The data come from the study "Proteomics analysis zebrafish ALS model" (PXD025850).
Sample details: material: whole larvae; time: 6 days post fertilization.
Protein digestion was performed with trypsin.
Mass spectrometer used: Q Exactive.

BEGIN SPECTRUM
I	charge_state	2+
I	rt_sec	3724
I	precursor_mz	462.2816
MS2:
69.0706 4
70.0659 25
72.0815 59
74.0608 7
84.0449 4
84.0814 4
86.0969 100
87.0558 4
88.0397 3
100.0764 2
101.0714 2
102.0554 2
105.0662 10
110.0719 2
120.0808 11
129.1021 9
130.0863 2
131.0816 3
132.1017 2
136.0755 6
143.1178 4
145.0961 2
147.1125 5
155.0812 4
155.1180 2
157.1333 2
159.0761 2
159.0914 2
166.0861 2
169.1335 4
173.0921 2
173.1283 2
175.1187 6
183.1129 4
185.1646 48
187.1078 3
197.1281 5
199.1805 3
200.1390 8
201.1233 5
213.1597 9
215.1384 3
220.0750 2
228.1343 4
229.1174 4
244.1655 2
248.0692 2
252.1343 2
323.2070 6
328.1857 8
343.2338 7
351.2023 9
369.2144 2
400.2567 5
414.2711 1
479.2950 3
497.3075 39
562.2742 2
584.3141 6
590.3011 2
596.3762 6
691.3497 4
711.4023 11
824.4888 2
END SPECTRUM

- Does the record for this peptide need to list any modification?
  No reportable modification.

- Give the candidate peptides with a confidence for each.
  - VIDVPGPVK: confident

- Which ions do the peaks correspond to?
  y1 147.1125
y3 343.2338
y4 400.2567
y5 497.3075
y6 596.3762
y7 711.4023
y8 824.4888
b2 213.1597
b3 328.1857
y1-H2O 129.1021
y1-NH3 130.0863
a2 185.1646
internal PG 155.0812
internal VP-CO 169.1335
internal VP 197.1281
internal ID-CO 201.1233
internal ID 229.1174
internal PGP 252.1343
internal VPGP 351.2023
Imm-P 70.0659
Imm-V 72.0815
Imm-K-NH3 84.0814
Imm-L/I 86.0969
Imm-D 88.0397

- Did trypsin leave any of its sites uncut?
  Zero.